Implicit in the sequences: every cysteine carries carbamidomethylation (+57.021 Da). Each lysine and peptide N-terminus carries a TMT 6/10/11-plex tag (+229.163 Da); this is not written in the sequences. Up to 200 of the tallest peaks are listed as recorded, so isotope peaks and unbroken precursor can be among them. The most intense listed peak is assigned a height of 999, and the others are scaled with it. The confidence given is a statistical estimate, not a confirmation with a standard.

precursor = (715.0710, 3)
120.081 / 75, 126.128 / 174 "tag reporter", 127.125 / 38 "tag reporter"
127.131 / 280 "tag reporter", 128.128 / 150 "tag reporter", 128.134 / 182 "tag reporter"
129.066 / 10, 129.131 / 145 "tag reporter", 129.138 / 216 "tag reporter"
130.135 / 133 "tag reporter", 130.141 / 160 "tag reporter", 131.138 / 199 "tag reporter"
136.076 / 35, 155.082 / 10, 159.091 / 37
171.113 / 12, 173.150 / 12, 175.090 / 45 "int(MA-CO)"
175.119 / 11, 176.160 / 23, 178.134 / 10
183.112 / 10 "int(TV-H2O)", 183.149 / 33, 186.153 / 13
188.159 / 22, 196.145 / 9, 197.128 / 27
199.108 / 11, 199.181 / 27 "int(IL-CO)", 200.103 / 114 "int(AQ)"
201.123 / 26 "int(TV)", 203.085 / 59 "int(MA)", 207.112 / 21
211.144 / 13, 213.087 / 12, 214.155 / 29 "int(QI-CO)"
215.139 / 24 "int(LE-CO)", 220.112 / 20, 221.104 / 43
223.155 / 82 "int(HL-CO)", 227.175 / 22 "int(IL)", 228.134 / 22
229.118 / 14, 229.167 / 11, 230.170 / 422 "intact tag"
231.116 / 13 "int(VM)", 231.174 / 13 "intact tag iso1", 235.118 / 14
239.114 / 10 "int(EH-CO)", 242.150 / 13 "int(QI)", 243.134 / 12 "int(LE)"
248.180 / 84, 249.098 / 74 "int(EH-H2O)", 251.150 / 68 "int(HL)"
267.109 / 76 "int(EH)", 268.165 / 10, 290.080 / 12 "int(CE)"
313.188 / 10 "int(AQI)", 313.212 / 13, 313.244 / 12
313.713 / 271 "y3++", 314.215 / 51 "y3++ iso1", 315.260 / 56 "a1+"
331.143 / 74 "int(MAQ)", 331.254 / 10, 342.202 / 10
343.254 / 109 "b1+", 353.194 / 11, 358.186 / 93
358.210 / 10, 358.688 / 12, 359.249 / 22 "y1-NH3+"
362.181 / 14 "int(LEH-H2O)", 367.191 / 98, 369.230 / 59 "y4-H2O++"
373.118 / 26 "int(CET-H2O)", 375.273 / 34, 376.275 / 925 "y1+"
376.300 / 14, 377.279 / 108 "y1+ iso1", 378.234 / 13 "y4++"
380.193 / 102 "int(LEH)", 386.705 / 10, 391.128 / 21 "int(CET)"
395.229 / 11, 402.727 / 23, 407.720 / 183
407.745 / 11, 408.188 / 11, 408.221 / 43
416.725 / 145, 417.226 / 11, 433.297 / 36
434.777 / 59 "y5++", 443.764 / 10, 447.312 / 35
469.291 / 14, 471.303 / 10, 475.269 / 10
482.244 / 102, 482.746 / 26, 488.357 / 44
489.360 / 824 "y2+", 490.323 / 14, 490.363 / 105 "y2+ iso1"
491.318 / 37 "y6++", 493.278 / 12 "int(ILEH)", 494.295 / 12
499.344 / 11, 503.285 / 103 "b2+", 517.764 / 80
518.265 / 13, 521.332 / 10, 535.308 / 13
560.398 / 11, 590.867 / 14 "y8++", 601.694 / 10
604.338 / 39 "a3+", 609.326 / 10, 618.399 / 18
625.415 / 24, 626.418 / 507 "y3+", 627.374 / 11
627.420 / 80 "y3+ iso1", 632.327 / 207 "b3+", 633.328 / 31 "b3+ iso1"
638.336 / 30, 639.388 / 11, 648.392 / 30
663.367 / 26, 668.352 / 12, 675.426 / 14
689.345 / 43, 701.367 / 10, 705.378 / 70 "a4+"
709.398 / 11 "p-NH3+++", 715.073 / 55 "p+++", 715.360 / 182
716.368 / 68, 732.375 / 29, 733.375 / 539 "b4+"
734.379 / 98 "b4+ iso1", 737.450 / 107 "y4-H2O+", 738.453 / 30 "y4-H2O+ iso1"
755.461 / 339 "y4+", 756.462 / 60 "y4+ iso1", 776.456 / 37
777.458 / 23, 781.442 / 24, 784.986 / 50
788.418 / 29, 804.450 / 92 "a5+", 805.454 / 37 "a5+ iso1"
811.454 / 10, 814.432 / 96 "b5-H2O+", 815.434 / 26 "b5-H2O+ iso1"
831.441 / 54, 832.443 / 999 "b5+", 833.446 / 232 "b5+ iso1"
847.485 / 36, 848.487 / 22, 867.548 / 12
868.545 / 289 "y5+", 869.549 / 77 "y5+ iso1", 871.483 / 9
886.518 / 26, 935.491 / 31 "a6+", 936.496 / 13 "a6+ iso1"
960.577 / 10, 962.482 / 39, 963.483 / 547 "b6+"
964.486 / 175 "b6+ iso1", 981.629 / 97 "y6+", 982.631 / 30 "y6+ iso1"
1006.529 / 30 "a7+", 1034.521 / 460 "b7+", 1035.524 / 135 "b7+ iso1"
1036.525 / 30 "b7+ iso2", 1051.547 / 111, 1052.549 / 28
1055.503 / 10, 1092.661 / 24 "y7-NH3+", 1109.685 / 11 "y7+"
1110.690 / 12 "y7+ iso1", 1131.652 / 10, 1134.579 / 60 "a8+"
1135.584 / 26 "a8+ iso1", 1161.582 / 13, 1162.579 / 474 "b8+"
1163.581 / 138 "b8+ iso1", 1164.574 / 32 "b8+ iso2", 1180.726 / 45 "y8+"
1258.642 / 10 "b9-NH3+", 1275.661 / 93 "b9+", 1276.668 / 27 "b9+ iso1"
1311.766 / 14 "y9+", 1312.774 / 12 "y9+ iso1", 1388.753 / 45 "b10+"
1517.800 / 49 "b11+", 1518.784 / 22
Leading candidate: LCETVMAQILEHLK
ID confidence: 0.99
PTMs: only the fixed ones; Chemical formula: C89[13C]8H165N21[15N]2O26S2; Theoretical neutral mass: 2142.1947 Da; Precursor error: -1.6 ppm; Share of listed intensity explained: 81%; Cleavages seen: 13 of 13; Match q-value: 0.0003; Organism: Homo sapiens; Stretches of unproven order: none

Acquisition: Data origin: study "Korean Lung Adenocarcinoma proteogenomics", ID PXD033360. Species sampled: Homo sapiens. The sample: material: lung tissue; clinical group: never-smoker lung adenocarcinoma without EGFR or ALK alteration; extract: tryptic peptides, high-pH reversed-phase fraction, global proteome; fraction: 20. Digested with trypsin. For these measurements the instrument was Q Exactive and fragmentation was done by HCD.